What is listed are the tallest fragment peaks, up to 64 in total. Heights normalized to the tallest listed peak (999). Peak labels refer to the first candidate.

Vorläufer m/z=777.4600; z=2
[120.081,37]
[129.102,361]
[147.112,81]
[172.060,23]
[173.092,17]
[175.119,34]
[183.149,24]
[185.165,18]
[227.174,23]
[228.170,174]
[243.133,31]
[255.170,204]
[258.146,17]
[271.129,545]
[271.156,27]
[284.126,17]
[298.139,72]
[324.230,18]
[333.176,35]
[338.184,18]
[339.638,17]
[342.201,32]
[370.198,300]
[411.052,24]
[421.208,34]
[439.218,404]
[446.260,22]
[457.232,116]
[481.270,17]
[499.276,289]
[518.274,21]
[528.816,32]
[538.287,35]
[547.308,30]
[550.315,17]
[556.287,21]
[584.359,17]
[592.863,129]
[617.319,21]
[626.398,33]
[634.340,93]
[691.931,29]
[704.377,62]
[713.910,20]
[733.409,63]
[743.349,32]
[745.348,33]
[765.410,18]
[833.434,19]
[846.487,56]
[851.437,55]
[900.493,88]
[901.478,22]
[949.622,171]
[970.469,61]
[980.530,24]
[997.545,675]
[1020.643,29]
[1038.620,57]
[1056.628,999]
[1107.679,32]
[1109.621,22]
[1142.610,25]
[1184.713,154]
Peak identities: 129.102: y1-H2O; 147.112: y1; 172.060: b1; 227.174: LL internal; 228.170: VK internal; 243.133: a2; 258.146: y2-H2O; 271.129: b2; 324.230: PLL internal; 333.176: y3; 342.201: a3; 370.198: b3; 446.260: y4; 481.270: b4-NH3; 528.816: y10^2; 547.308: y5; 584.359: y11-NH3^2; 592.863: y11^2; 617.319: y6-NH3; 634.340: y6; 691.931: y13^2; 733.409: y7; 846.487: y8; 1038.620: y10-H2O; 1056.628: y10; 1184.713: y11
Best match: [Acetyl]-EVVKPLLVSTLGEK (99%)
Modifications: acetylation on the N-terminus | Theoretical neutral mass: 1552.9076 Da | Mass error: -1.4 ppm | Protein: Methyl-CpG-binding protein 2 (MECP2, P51608) | Residues whose order the peaks leave open: P5-L6, G12-E13

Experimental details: Source species: Homo sapiens. Peptides were generated by digestion with trypsin. These are HCD spectra.